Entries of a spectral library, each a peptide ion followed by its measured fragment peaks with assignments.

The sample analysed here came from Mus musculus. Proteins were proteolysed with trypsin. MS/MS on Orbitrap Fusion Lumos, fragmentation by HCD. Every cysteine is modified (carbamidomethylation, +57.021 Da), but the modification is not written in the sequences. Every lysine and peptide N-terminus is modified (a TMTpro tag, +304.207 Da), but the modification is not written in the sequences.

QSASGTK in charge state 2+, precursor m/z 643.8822
125.513	3	?
125.517	2	?
125.624	2	?
136.061	3	?
136.764	1	?
175.156	2	?
176.159	2	?
178.053	1	?
178.256	7	?
178.266	5	?
210.025	7	?
230.170	25	?
233.180	2	?
248.194	3	?
302.336	1	?
302.981	2	?
305.214	9	cleaved tag
323.227	2	?
338.557	2	?
388.289	3	?
391.887	1	?
405.278	6	a1
413.129	3	?
433.273	27	b1
451.320	15	y1
492.312	2	a2
502.290	1	b2-18
520.305	11	b2
552.369	5	y2
563.349	4	a3
573.333	3	b3-18
591.342	16	b3
603.800	2	?
609.390	13	y3
611.892	2	?
625.331	2	?
634.878	6	precursor-18^2
650.382	2	a4
678.373	12	b4
682.905	2	?
696.423	17	y4
697.364	2	?
698.371	3	?
735.394	7	b5
767.458	10	y5
808.450	2	a6
836.443	9	b6
854.492	27	y6
903.474	2	?
965.530	2	?
972.509	2	?
982.549	8	?
1039.573	4	?
1055.588	2	?
1057.593	15	?
1099.604	3	?
1109.608	4	?
1111.612	10	?
1112.611	12	?
1126.623	23	?
1129.632	100	?
1130.529	1	?
1130.779	3	?
1132.639	29	?
Probability: 0.99

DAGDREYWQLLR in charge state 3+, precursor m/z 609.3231
102.055	7	E immonium
110.071	9	?
112.087	4	R-17 immonium
136.076	11	Y immonium
143.082	9	?
158.092	6	y1-17
159.092	11	W immonium
175.119	44	y1
178.053	4	?
178.255	7	?
178.265	10	?
183.113	6	?
183.149	4	?
191.085	8	?
201.124	6	?
210.025	5	?
215.139	6	?
217.082	8	?
230.171	7	?
271.177	8	y2-17
288.204	6	y2
292.141	7	?
305.215	7	cleaved tag
312.155	8	?
323.225	9	?
348.123	7	?
388.288	6	?
401.287	5	y3
410.217	6	b5^2
420.241	31	b1
451.321	7	?
529.345	12	y4
548.298	5	b3
556.272	6	b7^2
581.381	11	?
582.320	39	y8^2
649.311	6	b8^2
652.376	6	?
662.383	5	?
663.327	11	b4
690.900	6	?
699.343	7	?
703.863	100	y11^2
713.341	30	b9^2
715.425	15	y5
726.419	9	?
769.883	12	b10^2
782.962	17	?
802.399	4	b5-17
824.899	4	?
826.411	14	?
832.493	10	?
833.411	14	?
833.913	24	?
834.917	40	?
835.418	67	?
848.913	5	?
849.415	8	?
878.378	4	?
878.487	16	y6
931.444	5	b6-17
932.541	6	?
978.067	9	?
1007.531	14	y7
Probability: 0.99

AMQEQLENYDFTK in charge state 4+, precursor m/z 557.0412
101.071	11	Q immonium
102.055	12	E immonium
104.053	9	M immonium
120.081	62	F immonium
136.076	33	Y immonium
178.259	26	?
197.128	6	?
210.025	16	?
215.139	4	int. LE-28
221.128	4	int. FT-28
225.123	4	int. LE-18
226.082	8	int. EN-18
230.171	9	?
235.108	4	?
240.098	12	int. QE-18
241.082	13	?
243.134	11	int. LE
244.093	8	int. EN
249.124	4	int. FT
250.119	8	int. NY-28
258.109	11	int. QE
276.688	13	y2^2
278.114	8	int. NY
279.098	7	int. YD
305.215	12	cleaved tag
318.179	9	?
341.216	3	y3-18^2
344.125	6	?
346.041	4	?
348.257	6	a1
353.182	4	?
357.177	7	int. LEN
360.101	4	?
376.252	69	b1
382.700	17	?
388.288	4	?
389.148	4	int. MQE
391.213	5	?
393.141	7	int. NYD
398.729	4	y4-18^2
446.729	10	?
451.320	100	y1
479.297	5	a2
503.272	6	?
507.293	75	b2
519.311	5	?
524.320	13	?
534.359	4	y2-18
552.369	72	y2
562.352	4	?
607.355	6	a3
635.352	47	b3
681.426	11	y3-18
699.438	23	y3
706.344	5	?
736.397	3	a4
764.394	27	b4
796.455	8	y4-18
814.465	12	y4
864.458	5	a5
875.427	3	b5-17
892.453	36	b5
1005.537	9	b6
1134.578	10	b7
Probability: 0.99

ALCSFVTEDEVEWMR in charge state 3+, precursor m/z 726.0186
104.053	10	M immonium
120.076	6	?
120.081	100	F immonium
120.086	9	?
140.070	8	?
143.118	6	?
158.964	10	?
159.091	10	W immonium
175.119	30	y1
178.255	50	?
178.265	62	?
201.123	10	int. VT
203.102	14	int. TE-28
231.098	14	int. TE
245.077	15	int. ED
273.164	7	?
279.682	7	?
289.133	13	y2-17
299.063	13	?
305.215	10	cleaved tag
306.159	21	y2
314.193	37	?
323.198	14	?
325.185	10	?
346.124	12	int. TED
376.252	50	b1
388.289	10	?
433.230	9	?
451.321	11	?
475.170	6	int. TEDE
475.213	7	y3-17
489.337	47	b2
492.242	39	y3
542.295	9	?
558.357	25	?
567.347	12	?
621.282	30	y4
621.372	8	a3
645.386	6	?
649.369	42	b3
696.390	9	?
708.403	8	a4
718.388	68	b4-18
720.349	37	y5
736.400	88	b4
811.418	25	?
812.422	28	?
831.380	10	y6-18
849.392	39	y6
855.471	31	a5
865.454	18	b5-18
883.467	75	b5
942.451	11	?
943.458	16	?
954.543	7	a6
964.419	63	y7
982.534	18	b6
999.480	24	?
1000.480	44	?
1011.037	7	?
1083.586	7	b7
1093.464	43	y8
1194.510	96	y9
1293.576	26	y10
Probability: 0.99

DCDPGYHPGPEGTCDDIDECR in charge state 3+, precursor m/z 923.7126
110.071	40	H immonium
119.281	6	?
136.076	17	Y immonium
146.396	8	?
155.081	13	int. PG
163.923	6	?
178.254	48	?
178.264	100	?
185.091	8	?
185.689	8	?
189.920	7	?
266.830	8	?
284.125	12	int. GPE
322.622	8	?
332.754	10	?
335.150	20	y2
366.703	9	?
415.785	9	?
445.229	9	?
455.205	11	int. PGYH
464.193	32	y3
512.371	10	?
579.221	10	y4
642.368	9	?
692.305	22	y5
695.299	89	b3
706.663	9	?
735.777	8	?
807.329	22	y6
810.816	22	y14^2
849.373	25	b5
871.156	9	?
956.000	9	?
984.440	37	a6
1012.438	30	b6
1037.913	11	y18^2
1149.485	9	b7
1240.454	23	y10
1370.111	9	?
1523.573	17	y13
1620.633	37	y14
Probability: 0.99

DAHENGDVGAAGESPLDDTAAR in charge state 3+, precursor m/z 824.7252
110.071	16	H immonium
149.099	6	?
149.117	7	?
149.126	9	?
149.135	23	?
149.144	40	?
149.155	36	?
149.164	22	?
149.173	13	?
149.182	7	?
149.190	6	?
149.199	5	?
149.227	5	?
167.031	5	?
175.119	17	y1
178.053	14	?
178.262	44	?
178.571	5	?
210.026	34	?
230.171	5	?
234.024	7	?
273.954	5	?
278.901	5	?
280.983	5	?
300.675	18	?
314.673	20	b3^2
323.226	8	?
326.170	7	int. PLD
379.194	21	b4^2
418.241	33	y4
420.242	21	b1
436.215	26	b5^2
441.195	6	int. PLDD
448.511	6	?
451.317	6	?
464.726	23	b6^2
473.239	5	y9^2
486.247	8	?
490.164	8	?
491.279	21	b2
513.234	5	b7-18^2
513.728	16	b7-17^2
518.155	8	?
522.240	100	b7^2
533.268	30	y5
549.271	8	?
557.780	7	?
571.775	13	b8^2
572.275	15	b8^2 M+1
592.274	9	?
600.284	31	b9^2
628.339	20	b3
635.804	18	b10^2
757.375	7	b4
766.736	5	?
808.344	6	?
858.437	24	y8
945.462	22	y9
1043.467	8	b7
1131.525	36	y11
1202.567	24	y12
1263.031	6	?
1273.602	6	y13
1330.621	17	y14
Probability: 0.99